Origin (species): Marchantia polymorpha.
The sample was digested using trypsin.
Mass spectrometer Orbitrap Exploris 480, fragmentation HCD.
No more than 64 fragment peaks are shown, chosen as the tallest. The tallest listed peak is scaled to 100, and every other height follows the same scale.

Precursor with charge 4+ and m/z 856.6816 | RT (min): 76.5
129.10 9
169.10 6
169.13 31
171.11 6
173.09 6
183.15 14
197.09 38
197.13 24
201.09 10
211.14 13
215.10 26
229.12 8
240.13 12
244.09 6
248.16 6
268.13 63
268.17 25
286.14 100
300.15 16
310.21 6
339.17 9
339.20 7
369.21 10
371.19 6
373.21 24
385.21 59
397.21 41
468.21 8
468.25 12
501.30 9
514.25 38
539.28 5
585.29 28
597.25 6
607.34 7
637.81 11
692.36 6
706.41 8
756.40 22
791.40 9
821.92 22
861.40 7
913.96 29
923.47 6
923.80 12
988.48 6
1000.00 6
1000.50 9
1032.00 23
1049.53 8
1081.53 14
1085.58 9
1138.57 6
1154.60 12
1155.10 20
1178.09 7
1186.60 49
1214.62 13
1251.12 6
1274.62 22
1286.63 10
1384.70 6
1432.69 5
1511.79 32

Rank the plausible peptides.
1) (+42.01)-ATAVEAAPVAEPIVSM(+15.99)STEPTVETKPEEKPEK (99%)

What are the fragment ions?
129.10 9 y1-H2O
169.10 6 int AP
169.13 31 int PV-CO
171.11 6 int AV
173.09 6 int TA
183.15 14 int PI-CO
197.09 38 b2-H2O
197.13 24 int PV
201.09 10 int EA
211.14 13 int PI
215.10 26 b2
229.12 8 int VE
240.13 12 int AAP
244.09 6 ?
248.16 6 ?
268.13 63 b3-H2O
268.17 25 int APV
286.14 100 b3
300.15 16 int AVE
310.21 6 int PIV
339.17 9 ?
339.20 7 int AAPV
369.21 10 ?
371.19 6 y6-H2O(2+)
373.21 24 y3
385.21 59 b4
397.21 41 int PVAE
468.21 8 ?
468.25 12 ?
501.30 9 y4
514.25 38 b5
539.28 5 ?
585.29 28 b6
597.25 6 ?
607.34 7 int PVAEPI
637.81 11 ?
692.36 6 ?
706.41 8 ?
756.40 22 y13(2+)
791.40 9 y21(3+)
821.92 22 ?
861.40 7 ?
913.96 29 ?
923.47 6 ?
923.80 12 ?
988.48 6 y17(2+)
1000.00 6 y18-CH4SO(2+)
1000.50 9 y18-CH4SO(2+) M+1
1032.00 23 y18(2+)
1049.53 8 y19-CH4SO(2+)
1081.53 14 y19(2+)
1085.58 9 y9
1138.57 6 ?
1154.60 12 y21-CH4SO(2+)
1155.10 20 y21-CH4SO(2+) M+1
1178.09 7 y21-NH3(2+)
1186.60 49 y21(2+)
1214.62 13 y10
1251.12 6 y22(2+)
1274.62 22 ?
1286.63 10 y23(2+)
1384.70 6 y25(2+)
1432.69 5 ?
1511.79 32 y13

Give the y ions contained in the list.
y3, y4, y9, y10, y13, y17, y18, y19, y21, y22, y23 and y25.

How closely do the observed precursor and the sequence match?
-1.2 ppm, based on a calculated m/z of 856.6826.